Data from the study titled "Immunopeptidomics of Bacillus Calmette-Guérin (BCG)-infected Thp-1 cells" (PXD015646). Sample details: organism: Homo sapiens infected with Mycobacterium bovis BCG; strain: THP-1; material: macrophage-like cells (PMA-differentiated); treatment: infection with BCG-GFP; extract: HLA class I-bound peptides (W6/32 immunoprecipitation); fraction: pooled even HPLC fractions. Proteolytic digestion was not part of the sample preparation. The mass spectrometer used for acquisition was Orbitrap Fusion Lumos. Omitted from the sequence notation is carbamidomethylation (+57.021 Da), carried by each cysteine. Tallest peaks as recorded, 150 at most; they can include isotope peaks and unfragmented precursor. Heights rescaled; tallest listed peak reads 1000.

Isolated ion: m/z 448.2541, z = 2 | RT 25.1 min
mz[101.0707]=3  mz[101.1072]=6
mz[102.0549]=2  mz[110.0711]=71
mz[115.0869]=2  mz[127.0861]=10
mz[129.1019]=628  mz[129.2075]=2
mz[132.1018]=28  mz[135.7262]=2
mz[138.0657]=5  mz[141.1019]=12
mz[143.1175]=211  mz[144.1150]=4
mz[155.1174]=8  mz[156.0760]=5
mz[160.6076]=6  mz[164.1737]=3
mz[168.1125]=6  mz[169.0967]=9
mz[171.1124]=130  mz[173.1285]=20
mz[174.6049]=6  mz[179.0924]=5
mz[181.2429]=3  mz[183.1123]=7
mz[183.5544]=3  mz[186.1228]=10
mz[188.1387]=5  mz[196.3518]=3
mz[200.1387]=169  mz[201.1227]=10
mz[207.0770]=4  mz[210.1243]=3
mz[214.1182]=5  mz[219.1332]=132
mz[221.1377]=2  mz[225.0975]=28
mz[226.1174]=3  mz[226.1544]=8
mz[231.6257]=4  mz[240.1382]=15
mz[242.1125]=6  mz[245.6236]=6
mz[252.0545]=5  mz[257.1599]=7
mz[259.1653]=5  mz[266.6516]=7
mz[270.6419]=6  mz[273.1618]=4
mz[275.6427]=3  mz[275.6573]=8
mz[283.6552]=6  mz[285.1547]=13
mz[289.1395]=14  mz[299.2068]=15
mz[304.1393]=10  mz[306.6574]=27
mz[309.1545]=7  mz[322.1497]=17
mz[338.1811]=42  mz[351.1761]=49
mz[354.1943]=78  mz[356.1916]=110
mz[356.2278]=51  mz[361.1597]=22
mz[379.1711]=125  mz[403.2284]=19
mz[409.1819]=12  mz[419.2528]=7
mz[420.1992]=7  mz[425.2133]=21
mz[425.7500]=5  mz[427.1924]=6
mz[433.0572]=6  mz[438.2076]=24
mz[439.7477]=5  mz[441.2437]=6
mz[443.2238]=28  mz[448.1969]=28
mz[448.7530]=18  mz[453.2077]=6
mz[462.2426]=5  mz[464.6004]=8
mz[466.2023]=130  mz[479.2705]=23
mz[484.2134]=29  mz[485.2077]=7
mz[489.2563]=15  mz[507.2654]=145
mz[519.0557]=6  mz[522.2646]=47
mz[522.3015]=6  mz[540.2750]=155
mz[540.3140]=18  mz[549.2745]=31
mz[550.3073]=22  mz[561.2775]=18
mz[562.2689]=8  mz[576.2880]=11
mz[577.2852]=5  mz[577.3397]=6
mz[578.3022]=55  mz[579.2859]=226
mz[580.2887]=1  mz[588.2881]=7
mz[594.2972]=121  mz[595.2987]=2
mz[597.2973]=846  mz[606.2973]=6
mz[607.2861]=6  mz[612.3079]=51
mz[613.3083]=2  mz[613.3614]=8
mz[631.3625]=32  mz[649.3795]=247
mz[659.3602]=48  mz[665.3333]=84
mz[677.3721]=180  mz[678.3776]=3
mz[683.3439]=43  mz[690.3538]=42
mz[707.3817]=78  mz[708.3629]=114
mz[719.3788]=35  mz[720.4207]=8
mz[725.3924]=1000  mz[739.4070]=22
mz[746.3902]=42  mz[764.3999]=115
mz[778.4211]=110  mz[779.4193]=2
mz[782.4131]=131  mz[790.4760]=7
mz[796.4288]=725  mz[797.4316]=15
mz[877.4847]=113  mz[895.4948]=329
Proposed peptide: VAKGPSHSL
Match confidence: 0.99
Other possibilities: -
Mods: none | Calculated monoisotopic mass: 894.4923 Da | Matched intensity: 70%
Explained peaks: 725.3924 y7, 597.2973 y6, 796.4288 y8, 895.4948 parent, 649.3795 a7, 579.2859 y6-H2O, 143.1175 a2, 677.3721 b7, 200.1387 int. AK, 540.2750 y5, 219.1332 y2, 171.1124 b2, 379.1711 int. GPSH, 764.3999 b8, 708.3629 y7-NH3, 778.4211 y8-H2O, 356.1916 y3, 707.3817 y7-H2O, 354.1943 y7-H2O²⁺, 110.0711 imm(H), 356.2278 b4, 659.3602 b7-H2O, 522.2646 y5-H2O, 746.3902 b8-H2O, 338.1811 y3-H2O, 132.1018 y1, 443.2238 y4, 225.0975 int. SH, 425.2133 y4-H2O, 540.3140 b6, 322.1497 int. PSH, 299.2068 b3, 797.4316 y8 13C, 409.1819 int. PSHS, 186.1228 int. KG, 201.1227 y2-H2O, 304.1393 int. PSH-H2O, 257.1599 int. AKG, 270.6419 y5²⁺, 522.3015 b6-H2O, 242.1125 int. GPS, 101.1072 imm(K), 678.3776 b7 13C, 779.4193 y8-H2O 13C, 580.2887 y6-H2O 13C